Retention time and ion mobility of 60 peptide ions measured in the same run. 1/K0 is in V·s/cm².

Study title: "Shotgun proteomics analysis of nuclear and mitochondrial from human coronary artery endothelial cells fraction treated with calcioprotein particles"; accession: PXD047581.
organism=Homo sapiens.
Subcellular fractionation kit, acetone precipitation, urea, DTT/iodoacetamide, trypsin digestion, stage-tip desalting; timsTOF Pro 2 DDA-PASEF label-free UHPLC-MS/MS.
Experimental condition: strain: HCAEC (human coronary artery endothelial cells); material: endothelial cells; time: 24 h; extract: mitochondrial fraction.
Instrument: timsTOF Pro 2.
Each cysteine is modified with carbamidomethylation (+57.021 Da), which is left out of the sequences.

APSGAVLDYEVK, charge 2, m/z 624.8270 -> 1/K0 0.950, RT 22.4 min
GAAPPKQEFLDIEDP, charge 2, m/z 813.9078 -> 1/K0 1.040, RT 32.5 min
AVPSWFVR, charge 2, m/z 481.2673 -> 1/K0 0.821, RT 30.1 min
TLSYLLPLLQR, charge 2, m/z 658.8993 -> 1/K0 0.957, RT 47.7 min
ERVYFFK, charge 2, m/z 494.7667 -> 1/K0 0.845, RT 17.8 min
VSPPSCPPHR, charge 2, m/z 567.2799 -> 1/K0 0.864, RT 8.2 min
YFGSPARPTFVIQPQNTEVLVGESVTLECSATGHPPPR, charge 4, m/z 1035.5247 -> 1/K0 1.124, RT 44.4 min
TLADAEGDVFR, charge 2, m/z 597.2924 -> 1/K0 0.902, RT 24.8 min
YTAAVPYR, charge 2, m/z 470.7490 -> 1/K0 0.795, RT 14.0 min
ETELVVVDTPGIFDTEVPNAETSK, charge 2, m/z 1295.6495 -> 1/K0 1.335, RT 46.0 min
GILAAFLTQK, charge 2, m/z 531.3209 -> 1/K0 0.863, RT 39.7 min
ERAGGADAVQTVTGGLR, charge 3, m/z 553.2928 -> 1/K0 0.806, RT 18.9 min
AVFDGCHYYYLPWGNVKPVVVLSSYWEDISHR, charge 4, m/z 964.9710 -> 1/K0 1.153, RT 51.4 min
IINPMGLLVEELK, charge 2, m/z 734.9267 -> 1/K0 1.042, RT 52.1 min
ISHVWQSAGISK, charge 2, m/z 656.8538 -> 1/K0 0.959, RT 14.7 min
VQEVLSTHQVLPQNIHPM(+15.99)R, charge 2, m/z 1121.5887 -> 1/K0 1.288, RT 32.2 min
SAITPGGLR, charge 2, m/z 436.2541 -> 1/K0 0.767, RT 13.5 min
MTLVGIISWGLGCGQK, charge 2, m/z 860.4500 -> 1/K0 1.180, RT 51.6 min
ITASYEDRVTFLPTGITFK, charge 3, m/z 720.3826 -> 1/K0 0.986, RT 42.4 min
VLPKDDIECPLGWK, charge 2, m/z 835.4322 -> 1/K0 1.081, RT 30.4 min
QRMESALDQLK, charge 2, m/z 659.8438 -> 1/K0 0.979, RT 16.3 min
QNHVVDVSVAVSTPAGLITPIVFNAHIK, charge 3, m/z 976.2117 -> 1/K0 1.225, RT 47.7 min
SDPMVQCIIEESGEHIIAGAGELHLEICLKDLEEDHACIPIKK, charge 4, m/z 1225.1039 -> 1/K0 1.332, RT 50.5 min
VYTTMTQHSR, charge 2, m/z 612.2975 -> 1/K0 0.921, RT 7.7 min
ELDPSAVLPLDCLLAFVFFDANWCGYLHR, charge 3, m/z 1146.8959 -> 1/K0 1.255, RT 54.6 min
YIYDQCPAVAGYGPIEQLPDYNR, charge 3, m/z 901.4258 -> 1/K0 0.962, RT 41.9 min
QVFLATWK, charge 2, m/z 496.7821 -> 1/K0 0.818, RT 29.5 min
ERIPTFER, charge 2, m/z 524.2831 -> 1/K0 0.834, RT 13.8 min
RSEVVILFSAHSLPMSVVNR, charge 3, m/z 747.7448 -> 1/K0 1.011, RT 40.6 min
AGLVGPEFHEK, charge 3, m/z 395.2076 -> 1/K0 0.720, RT 15.0 min
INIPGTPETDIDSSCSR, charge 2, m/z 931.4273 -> 1/K0 1.110, RT 27.9 min
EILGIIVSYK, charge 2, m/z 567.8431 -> 1/K0 0.890, RT 39.8 min
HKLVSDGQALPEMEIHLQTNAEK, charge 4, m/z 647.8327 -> 1/K0 0.934, RT 26.6 min
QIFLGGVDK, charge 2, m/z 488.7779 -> 1/K0 0.834, RT 22.6 min
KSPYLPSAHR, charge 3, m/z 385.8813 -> 1/K0 0.713, RT 8.1 min
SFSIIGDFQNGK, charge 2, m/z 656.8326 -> 1/K0 0.955, RT 34.7 min
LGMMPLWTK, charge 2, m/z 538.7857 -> 1/K0 0.860, RT 38.4 min
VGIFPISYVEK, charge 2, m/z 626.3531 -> 1/K0 0.970, RT 41.2 min
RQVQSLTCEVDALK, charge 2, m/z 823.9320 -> 1/K0 1.071, RT 21.5 min
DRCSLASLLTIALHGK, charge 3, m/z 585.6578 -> 1/K0 0.902, RT 44.5 min
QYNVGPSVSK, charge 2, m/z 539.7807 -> 1/K0 0.855, RT 11.2 min
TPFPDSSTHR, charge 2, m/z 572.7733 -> 1/K0 0.885, RT 9.0 min
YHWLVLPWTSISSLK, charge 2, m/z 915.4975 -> 1/K0 1.124, RT 49.1 min
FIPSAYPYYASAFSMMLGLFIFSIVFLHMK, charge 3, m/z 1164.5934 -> 1/K0 1.332, RT 54.8 min
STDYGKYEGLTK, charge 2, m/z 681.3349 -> 1/K0 0.983, RT 12.8 min
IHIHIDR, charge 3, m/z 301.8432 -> 1/K0 0.689, RT 9.4 min
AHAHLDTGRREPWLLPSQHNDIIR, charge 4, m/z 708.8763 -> 1/K0 0.955, RT 22.3 min
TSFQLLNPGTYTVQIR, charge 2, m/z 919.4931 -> 1/K0 1.137, RT 44.3 min
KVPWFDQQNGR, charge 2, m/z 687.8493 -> 1/K0 0.942, RT 18.1 min
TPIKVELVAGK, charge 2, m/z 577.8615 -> 1/K0 0.938, RT 19.3 min
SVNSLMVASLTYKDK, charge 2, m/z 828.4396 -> 1/K0 1.162, RT 28.2 min
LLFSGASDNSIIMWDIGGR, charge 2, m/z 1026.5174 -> 1/K0 1.173, RT 50.5 min
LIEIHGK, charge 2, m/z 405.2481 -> 1/K0 0.785, RT 9.4 min
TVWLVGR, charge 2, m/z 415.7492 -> 1/K0 0.772, RT 24.4 min
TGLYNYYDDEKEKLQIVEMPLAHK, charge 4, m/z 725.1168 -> 1/K0 0.942, RT 37.1 min
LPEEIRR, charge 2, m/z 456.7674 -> 1/K0 0.794, RT 9.1 min
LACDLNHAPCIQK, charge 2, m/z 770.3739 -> 1/K0 1.035, RT 15.8 min
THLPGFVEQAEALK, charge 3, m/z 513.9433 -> 1/K0 0.822, RT 29.6 min
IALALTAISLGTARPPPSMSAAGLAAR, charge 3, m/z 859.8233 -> 1/K0 1.098, RT 45.7 min
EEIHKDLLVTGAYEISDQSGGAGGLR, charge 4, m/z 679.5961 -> 1/K0 0.950, RT 31.8 min